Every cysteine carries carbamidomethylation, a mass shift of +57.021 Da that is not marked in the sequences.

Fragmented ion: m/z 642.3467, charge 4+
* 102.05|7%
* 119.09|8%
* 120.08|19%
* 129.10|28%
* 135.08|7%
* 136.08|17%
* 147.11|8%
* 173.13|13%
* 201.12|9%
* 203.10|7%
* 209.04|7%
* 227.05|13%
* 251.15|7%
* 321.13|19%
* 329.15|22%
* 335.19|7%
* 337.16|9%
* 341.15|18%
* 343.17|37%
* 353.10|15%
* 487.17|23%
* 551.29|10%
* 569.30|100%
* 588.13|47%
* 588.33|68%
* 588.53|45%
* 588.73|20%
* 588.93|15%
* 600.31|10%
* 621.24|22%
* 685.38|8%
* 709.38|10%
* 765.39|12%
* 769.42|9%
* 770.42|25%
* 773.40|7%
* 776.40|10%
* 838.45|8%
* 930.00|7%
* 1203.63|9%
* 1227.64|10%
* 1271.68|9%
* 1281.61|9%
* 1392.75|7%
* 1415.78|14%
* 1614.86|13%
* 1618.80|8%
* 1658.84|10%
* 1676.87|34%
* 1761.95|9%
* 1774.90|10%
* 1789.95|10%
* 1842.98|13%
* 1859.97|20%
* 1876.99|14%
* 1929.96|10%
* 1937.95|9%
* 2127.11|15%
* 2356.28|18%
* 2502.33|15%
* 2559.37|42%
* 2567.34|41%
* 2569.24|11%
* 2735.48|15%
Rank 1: LHNM[Oxidation]IVDLDNVVKKVQAAQSEAK
Assignment confidence: 60%
Neutral mass: 2565.358 Da
Peak annotations: y1 at 147.11, y15 at 1614.86, y17 at 1842.98, b2 at 251.15, y1-H2O at 129.10, y2-NH3 at 201.12, immonium E at 102.05

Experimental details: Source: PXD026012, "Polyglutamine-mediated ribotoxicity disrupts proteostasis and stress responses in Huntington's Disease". Organisms in this study: Homo sapiens and Mus musculus. Sample details: method: HCD, Orbitrap MS/MS peak list (MaxQuant). Proteolytic enzyme: trypsin. The software merged each recognised isotope cluster into one peak at charge 1.